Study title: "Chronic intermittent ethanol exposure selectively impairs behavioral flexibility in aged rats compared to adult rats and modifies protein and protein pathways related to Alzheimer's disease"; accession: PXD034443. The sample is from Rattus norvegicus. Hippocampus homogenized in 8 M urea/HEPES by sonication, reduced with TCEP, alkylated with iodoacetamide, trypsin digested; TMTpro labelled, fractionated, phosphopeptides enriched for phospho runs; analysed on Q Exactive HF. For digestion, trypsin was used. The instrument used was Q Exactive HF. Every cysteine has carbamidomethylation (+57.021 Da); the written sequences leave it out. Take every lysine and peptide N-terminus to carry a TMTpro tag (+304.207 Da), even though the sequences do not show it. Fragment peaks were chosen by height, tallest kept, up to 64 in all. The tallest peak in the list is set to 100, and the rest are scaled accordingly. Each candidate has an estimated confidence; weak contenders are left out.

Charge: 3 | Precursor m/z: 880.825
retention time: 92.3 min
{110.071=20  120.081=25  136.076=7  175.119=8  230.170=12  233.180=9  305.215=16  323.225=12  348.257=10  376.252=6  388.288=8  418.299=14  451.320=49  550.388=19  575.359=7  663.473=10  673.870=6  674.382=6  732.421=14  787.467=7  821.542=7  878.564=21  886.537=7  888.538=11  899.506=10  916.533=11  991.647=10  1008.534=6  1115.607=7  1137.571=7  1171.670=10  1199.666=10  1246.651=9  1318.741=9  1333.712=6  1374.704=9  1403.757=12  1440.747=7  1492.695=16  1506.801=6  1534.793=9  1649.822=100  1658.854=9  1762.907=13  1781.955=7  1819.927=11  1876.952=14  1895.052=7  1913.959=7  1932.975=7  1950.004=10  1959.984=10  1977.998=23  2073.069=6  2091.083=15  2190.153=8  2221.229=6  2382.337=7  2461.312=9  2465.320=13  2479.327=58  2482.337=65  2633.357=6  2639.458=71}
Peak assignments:
451.320 y1 +K
550.388 y2 +V
663.473 y3 +L
821.542 y5 +GT
878.564 y6 +G
991.647 y7 +I
575.359 b2 +NR
916.533 b5 +PPF
1199.666 b7 +PW
673.870 b8^2 +F
1403.757 b9 +G
1534.793 b10 +M
1649.822 b11 +D
1762.907 b12 +I
1819.927 b13 +G
1876.952 b14 +G
1977.998 b15 +T
2091.083 b16 +L
2190.153 b17 +V
899.506 b5-NH3
1959.984 b15-H2O
2073.069 b16-H2O
888.538 a5
1171.670 a7
1506.801 a10
1950.004 a15
120.081 imm. F
305.215 whole tag
Peptide: NRPPFPWFGMDIGGTLVK
Estimated probability: 0.99
PTMs: only the fixed ones
Formula: C112[13C]14H192N26[15N]4O29S
Calculated mass: 2639.4543 Da
Share of listed intensity explained: 49%
Protein match: pantothenate kinase (Pank1, A0A8I5ZUU2)
Residues: 184-201
Protein's organism: Rattus norvegicus
Neutral mass: 2639.453 Da
Residues whose order the peaks leave open: N1-R2, P3-F5, P6-W7